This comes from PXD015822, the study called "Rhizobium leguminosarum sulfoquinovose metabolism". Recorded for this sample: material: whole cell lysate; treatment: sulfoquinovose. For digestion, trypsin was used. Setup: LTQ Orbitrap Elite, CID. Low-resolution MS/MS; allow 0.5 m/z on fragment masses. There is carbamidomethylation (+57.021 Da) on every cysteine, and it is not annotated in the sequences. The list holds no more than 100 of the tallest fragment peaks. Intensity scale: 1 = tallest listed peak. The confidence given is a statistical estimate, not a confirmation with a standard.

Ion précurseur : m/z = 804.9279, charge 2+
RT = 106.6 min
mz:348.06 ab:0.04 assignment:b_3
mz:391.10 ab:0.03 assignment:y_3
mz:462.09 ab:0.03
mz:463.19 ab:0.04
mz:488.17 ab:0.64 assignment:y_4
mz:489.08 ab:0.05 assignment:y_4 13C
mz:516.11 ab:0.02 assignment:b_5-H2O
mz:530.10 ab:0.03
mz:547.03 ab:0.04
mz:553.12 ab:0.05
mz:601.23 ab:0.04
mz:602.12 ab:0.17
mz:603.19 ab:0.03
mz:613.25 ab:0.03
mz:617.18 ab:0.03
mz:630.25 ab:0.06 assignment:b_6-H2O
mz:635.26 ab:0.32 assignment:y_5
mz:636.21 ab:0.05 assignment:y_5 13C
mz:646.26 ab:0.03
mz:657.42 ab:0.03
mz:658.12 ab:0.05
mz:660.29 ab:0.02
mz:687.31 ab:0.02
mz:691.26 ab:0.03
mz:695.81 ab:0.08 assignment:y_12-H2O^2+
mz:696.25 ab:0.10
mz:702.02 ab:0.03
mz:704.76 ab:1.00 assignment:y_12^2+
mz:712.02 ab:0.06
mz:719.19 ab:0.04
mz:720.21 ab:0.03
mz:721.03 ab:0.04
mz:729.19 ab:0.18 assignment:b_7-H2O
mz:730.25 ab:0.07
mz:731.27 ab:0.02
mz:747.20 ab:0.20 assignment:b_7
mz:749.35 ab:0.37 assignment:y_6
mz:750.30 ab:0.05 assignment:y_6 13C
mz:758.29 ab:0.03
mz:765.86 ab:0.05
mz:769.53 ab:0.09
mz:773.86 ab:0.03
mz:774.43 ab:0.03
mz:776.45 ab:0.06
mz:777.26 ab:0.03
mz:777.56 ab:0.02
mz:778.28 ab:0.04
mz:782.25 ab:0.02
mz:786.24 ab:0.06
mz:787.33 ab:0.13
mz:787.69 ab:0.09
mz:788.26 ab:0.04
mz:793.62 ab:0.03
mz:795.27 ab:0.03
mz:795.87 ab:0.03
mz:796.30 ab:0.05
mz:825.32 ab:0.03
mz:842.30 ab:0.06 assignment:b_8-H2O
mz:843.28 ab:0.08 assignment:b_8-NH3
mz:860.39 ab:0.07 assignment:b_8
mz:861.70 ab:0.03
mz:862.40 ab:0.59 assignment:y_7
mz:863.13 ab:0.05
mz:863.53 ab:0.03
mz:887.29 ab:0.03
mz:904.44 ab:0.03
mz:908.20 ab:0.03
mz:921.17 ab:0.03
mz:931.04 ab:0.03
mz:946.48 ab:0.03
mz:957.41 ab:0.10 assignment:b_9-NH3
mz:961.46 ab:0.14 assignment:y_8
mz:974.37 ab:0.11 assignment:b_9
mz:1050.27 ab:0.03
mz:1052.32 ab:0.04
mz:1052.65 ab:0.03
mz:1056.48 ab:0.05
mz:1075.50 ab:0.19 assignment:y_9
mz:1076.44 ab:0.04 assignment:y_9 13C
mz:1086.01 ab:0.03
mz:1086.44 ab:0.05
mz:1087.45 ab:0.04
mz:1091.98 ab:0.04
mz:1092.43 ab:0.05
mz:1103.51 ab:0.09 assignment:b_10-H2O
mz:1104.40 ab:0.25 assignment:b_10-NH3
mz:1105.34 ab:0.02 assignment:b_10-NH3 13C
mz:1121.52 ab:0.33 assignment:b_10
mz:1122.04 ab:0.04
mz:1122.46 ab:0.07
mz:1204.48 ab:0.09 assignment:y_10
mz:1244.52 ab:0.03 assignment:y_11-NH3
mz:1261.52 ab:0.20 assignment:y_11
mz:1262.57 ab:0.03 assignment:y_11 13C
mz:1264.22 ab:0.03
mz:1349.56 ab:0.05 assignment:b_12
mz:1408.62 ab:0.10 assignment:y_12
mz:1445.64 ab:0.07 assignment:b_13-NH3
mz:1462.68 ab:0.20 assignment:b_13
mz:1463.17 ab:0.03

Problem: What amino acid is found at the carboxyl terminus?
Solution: K (lysine).

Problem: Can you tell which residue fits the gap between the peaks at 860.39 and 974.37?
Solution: Measured gap 113.98 versus residue mass 114.04: a match to asparagine (N).

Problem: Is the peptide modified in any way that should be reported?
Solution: No reportable modification.

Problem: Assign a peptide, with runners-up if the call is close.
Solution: SIFGENVLNFPMLK [high]